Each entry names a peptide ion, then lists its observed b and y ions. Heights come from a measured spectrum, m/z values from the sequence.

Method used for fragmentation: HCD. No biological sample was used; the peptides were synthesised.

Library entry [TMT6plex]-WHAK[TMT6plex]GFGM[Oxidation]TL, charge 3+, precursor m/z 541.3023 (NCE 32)
(132.102 19) <y1>
(233.150 58) <y2>
(277.158 23) <b2(2+)>
(312.676 9) <b3(2+)>
(380.185 5) <y3>
(416.250 15) <b1>
(491.305 62) <b4(2+)>
(519.816 33) <b5(2+)>
(553.308 23) <b2>
(593.350 63) <b6(2+)>
(621.861 100) <b7(2+)>
(624.346 5) <b3>
(695.379 85) <b8(2+)>
(745.903 16) <b9(2+)>
(998.554 4) <y7>
(1069.591 2) <y8>

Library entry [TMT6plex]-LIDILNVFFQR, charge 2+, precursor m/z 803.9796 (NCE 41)
(175.119 64) <y1>
(303.178 8) <y2>
(343.254 76) <b1>
(450.246 12) <y3>
(456.338 24) <b2>
(571.365 100) <b3>
(597.314 13) <y4>
(684.449 57) <b4>
(696.383 12) <y5>
(797.533 35) <b5>
(810.426 9) <y6>
(911.576 58) <b6>
(923.510 13) <y7>
(1010.645 12) <b7>
(1036.594 60) <y8>
(1151.621 23) <y9>
(1157.713 5) <b8>
(1264.705 23) <y10>

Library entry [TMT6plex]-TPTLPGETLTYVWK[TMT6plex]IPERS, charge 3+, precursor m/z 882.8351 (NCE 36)
(262.151 17) <y2>
(331.218 100) <b1>
(391.194 2) <y3>
(479.798 3) <y6(2+)>
(488.246 45) <y4>
(529.318 25) <b3>
(572.837 14) <y7(2+)>
(601.330 17) <y5>
(622.372 7) <y8(2+)>
(642.402 90) <b4>
(703.903 7) <y9(2+)>
(754.427 13) <y10(2+)>
(796.477 6) <b6>
(810.969 5) <y11(2+)>
(861.493 10) <y12(2+)>
(925.519 17) <b7>
(954.525 3) <y14(2+)>
(958.588 15) <y6>
(1003.051 48) <y15(2+)>
(1023.587 10) <b14(2+)>
(1026.567 10) <b8>
(1059.594 6) <y16(2+)>
(1080.130 6) <b15(2+)>
(1110.117 2) <y17(2+)>
(1128.656 2) <b16(2+)>
(1139.651 3) <b9>
(1144.668 27) <y7>
(1158.644 25) <y18(2+)>
(1240.699 4) <b10>
(1243.736 12) <y8>
(1406.799 6) <y9>
(1507.847 5) <y10>